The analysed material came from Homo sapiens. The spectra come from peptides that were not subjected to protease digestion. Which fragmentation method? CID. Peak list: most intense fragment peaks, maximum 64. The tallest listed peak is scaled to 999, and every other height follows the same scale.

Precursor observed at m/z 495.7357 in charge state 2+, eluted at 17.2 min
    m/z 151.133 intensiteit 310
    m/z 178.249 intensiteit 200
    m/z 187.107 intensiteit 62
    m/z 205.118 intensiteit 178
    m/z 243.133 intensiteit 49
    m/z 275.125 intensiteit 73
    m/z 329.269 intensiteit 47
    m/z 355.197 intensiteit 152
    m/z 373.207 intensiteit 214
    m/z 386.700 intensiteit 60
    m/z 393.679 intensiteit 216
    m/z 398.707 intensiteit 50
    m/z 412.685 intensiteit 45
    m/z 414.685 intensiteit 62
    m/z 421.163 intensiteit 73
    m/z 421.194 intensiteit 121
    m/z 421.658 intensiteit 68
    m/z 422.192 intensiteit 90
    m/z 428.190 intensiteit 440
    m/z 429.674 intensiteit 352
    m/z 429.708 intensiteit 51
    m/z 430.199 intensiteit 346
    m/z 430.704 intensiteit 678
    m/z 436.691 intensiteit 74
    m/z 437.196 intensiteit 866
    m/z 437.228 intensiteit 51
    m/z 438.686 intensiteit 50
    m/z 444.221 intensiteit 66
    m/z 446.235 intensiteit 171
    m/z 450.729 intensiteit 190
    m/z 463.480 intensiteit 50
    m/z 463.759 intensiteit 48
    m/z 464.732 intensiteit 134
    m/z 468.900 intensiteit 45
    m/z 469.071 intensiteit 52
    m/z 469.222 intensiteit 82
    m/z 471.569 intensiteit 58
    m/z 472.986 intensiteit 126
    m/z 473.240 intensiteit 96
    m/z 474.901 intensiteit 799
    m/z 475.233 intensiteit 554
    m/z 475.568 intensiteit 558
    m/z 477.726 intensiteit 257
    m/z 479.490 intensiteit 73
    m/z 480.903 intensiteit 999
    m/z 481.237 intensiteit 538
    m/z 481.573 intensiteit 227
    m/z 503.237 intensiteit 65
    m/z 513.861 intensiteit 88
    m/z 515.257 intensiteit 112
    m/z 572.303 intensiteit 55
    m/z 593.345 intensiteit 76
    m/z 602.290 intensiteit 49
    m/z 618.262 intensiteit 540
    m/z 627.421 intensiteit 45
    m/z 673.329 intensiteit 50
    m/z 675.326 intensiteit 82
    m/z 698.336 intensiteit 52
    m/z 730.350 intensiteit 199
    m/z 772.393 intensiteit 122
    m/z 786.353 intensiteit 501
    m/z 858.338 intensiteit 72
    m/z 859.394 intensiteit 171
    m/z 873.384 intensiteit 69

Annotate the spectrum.
205.118: y2
373.207: y4
275.125: b2
503.237: b4
618.262: b5
786.353: b7
393.679: b7(2+)
873.384: b8
437.196: b8(2+)
187.107: y2-H2O
355.197: y4-H2O
698.336: y7-H2O
428.190: b8-H2O(2+)

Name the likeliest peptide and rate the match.
HHVEDPASV [0.99]
Likely co-fragmented peptide: SRAEASQEL/2 at m/z 495.75, with b4 444.221, b5 515.257, b6 602.290, b7 730.350, b8 859.394